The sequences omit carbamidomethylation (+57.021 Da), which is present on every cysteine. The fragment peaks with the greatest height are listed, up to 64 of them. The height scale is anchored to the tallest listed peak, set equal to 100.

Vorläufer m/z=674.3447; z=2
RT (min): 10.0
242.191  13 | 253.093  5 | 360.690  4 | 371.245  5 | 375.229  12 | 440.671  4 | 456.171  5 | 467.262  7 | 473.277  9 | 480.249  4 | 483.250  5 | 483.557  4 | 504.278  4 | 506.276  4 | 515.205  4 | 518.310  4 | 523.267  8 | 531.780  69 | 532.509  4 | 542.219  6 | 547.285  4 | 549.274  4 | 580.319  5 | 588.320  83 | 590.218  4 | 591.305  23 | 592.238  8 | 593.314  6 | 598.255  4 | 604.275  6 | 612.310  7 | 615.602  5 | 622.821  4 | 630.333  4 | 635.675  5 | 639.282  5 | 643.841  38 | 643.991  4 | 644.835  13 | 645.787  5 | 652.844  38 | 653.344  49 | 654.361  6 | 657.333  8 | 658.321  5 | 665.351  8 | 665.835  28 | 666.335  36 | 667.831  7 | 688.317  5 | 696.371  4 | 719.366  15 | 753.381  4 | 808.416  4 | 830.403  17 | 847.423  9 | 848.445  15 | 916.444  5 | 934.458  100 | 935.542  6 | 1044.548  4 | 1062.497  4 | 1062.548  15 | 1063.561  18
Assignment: (carb)-EIKSQQSEVTR
How sure: 0.70
Ions assigned: 375.229 (y3), 504.278 (y4), 591.305 (y5), 719.366 (y6), 847.423 (y7), 934.458 (y8), 1062.548 (y9), 531.780 (y9++), 588.320 (y10++), 830.403 (y7-NH3), 916.444 (y8-H2O), 1044.548 (y9-H2O), 523.267 (y9-NH3++), 483.250 (b4-H2O), 665.835 (parent-NH3++), 666.335 (parent-NH3++ isotope)

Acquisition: The material is from Ovis aries. Proteomic profiling of biodegradable small-diameter tissue-engineered vascular grafts explanted from the sheep carotid artery after long-term implantation, to find molecular signatures of graft remodelling or failure. Grafts are compared with intact contralateral carotid arteries from the same animals. Protease for the digest: trypsin. Spectrometer: timsTOF Pro.